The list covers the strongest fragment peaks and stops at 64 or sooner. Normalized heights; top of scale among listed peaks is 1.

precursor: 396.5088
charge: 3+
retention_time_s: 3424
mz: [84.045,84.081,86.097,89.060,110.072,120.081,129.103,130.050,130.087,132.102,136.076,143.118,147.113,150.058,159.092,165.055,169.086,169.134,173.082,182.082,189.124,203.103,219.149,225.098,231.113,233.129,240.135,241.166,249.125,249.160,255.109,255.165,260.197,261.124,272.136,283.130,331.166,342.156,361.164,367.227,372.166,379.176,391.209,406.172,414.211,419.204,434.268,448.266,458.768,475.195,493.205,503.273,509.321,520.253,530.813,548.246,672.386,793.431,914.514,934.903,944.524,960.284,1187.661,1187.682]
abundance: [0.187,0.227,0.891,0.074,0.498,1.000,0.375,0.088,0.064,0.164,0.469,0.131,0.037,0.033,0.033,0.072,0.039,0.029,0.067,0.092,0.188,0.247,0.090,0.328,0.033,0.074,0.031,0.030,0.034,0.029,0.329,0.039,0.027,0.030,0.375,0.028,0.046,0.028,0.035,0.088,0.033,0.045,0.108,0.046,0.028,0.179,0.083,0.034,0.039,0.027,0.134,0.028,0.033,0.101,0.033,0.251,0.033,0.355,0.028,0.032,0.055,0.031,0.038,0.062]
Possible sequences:
1. DRFEFSHSY (prob. 99%)
Backbone bonds with an ion: 6 of 8; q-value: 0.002; Neutral mass: 1186.505 Da; Order taken from the database: D1-R2, H7-S8
Assignments:
84.045: imm E-H2O
110.072: imm H
120.081: imm F
136.076: imm Y
182.082: y1
225.098: int SH
255.109: b2-NH3
272.136: b2
372.166: int FSH
391.209: a3
406.172: y3
419.204: b3
475.195: y4-H2O
493.205: y4
520.253: a4
548.246: b4

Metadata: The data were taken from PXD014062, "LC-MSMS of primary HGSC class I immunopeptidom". Species sampled: Homo sapiens. Sample details: material: ovarian tumor tissue; clinical group: high-grade serous ovarian carcinoma; extract: MHC class I immunoprecipitated peptides (W6/32). Digestion: none; peptides measured without protease treatment. Measured on Q Exactive HF.